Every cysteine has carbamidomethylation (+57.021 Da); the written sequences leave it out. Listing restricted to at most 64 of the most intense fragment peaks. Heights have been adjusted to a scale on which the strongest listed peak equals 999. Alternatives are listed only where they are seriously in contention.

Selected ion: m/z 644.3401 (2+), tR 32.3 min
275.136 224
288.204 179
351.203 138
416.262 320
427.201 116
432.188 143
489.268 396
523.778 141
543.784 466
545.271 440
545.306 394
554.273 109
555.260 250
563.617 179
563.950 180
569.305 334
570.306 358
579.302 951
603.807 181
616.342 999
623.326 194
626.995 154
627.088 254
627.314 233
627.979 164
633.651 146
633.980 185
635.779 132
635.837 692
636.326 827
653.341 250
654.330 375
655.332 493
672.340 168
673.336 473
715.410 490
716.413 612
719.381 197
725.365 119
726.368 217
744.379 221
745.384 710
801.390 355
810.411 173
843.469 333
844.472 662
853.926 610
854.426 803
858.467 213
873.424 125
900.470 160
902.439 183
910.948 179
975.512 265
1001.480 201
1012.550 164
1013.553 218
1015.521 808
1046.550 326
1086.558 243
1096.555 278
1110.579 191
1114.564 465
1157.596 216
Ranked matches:
#1 ELAMQVAEQLR: 0.99
Modifications: none; Error: +0.3 ppm; Cleavages seen: 6 of 10; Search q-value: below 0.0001; Stretches of unproven order: E1-M4, L10-R11
Annotated peaks:
288.204 → y2 +LR
416.262 → y3 +Q
545.306 → y4 +E
616.342 → y5 +A
715.410 → y6 +V
843.469 → y7 +Q
672.340 → b6
427.201 → b4-H2O
555.260 → b5-H2O
654.330 → b6-H2O
725.365 → b7-H2O

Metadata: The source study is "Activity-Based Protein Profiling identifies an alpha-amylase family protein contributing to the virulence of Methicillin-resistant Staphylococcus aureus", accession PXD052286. The sample was prepared from Staphylococcus aureus. Sample details: strain: USA300 JE2; material: cells; medium: tryptic soy agar with 100 mM MgCl2; time: 24 h growth; extract: streptavidin enrichment of probe-labelled proteins. Cleaved with trypsin. Setup: LTQ Orbitrap, CID.